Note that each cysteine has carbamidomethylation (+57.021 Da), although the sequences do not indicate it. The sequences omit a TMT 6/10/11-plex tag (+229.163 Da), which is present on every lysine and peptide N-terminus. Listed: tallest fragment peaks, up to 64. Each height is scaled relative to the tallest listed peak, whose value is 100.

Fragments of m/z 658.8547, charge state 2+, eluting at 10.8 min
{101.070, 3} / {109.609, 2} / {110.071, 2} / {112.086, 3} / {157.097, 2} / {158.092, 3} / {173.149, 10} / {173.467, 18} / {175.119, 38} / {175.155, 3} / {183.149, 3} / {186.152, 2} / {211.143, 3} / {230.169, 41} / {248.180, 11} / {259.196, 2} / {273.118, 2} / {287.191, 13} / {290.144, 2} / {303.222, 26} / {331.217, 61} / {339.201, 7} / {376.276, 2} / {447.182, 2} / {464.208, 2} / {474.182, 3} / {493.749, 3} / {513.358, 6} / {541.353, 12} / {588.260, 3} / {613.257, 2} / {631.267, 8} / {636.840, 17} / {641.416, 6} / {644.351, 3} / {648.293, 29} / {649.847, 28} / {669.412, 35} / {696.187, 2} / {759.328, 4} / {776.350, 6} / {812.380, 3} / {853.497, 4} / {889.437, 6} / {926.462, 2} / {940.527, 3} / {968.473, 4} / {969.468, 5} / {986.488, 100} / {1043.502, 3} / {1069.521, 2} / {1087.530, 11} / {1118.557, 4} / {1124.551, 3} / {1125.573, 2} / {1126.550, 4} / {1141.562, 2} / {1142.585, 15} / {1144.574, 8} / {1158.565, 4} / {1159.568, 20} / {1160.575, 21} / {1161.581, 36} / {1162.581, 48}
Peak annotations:
175.119,y(1) +R
290.144,y(2) +D
464.208,y(4) +SS
648.293,y(6) +PS
776.350,y(7) +Q
889.437,y(8) +L
986.488,y(9) +P
493.749,y(9)^2
331.217,b(1) +T
541.353,b(3) +PL
669.412,b(4) +Q
853.497,b(6) +PS
940.527,b(7) +S
1142.585,b(9) +SD
158.092,y(1)-17
273.118,y(2)-17
447.182,y(4)-17
631.267,y(6)-17
759.328,y(7)-17
968.473,y(9)-18
969.468,y(9)-17
303.222,a(1)
513.358,a(3)
641.416,a(4)
649.847,parent-18^2
183.149,PL-28 internal
211.143,PL internal
339.201,PLQ internal
474.182,PSSSD internal
101.070,imm(Q)
112.086,imm(R-17)
230.169,intact tag
Candidates:
- TPLQPSSSDR (prob. 0.99)
Chemical formula: C52[13C]4H94N15[15N]O20 | Calculated mass: 1315.6935 Da | Matched intensity: 64% | Backbone bonds with an ion: 8 of 9 | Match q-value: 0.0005 | Protein: Proline dehydrogenase (CTHT_0074640, G0SI62) | Location: 258-267 | Protein's organism: Chaetomium thermophilum | Order not shown by the fragments: P5-S6

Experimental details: The origin of the sample is Thermochaetoides thermophila. Sample conditions: strain: CGMCC 3.17990; material: mycelium; medium: CCM medium; time: 3 days growth; temperature: 30, 50 and 55 °C mixed in one TMT set; fraction: 18. Digestion enzyme: trypsin. The measurements used Q Exactive Plus as the mass spectrometer and HCD for fragmentation.